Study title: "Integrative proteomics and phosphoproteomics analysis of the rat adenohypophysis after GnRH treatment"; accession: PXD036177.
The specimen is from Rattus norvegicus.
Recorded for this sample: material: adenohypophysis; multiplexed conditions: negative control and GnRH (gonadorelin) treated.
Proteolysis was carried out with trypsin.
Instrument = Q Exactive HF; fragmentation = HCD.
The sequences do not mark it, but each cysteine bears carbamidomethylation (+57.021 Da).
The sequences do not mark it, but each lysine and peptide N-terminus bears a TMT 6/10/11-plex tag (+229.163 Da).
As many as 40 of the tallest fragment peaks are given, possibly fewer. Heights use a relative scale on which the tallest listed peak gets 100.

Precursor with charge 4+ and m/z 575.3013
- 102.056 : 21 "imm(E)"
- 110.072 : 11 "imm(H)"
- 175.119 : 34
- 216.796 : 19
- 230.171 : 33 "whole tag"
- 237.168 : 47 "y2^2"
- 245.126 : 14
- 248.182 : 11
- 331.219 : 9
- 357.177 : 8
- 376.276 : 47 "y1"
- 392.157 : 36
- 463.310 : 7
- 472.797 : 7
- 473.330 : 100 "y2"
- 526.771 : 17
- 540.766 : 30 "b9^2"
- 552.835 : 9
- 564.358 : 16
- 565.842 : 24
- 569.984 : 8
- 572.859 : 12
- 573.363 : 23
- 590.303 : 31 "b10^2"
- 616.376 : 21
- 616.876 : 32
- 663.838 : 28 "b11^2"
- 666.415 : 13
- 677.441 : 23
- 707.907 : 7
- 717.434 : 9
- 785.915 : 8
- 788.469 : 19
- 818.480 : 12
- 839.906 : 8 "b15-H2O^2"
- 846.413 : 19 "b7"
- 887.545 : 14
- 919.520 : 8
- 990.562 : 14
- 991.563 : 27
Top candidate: GEGGTTNPHVFPEGSEPK (prob. 90%)
PTMs: only the fixed ones
Precursor error: +2.9 ppm
Bonds covered: 6 of 17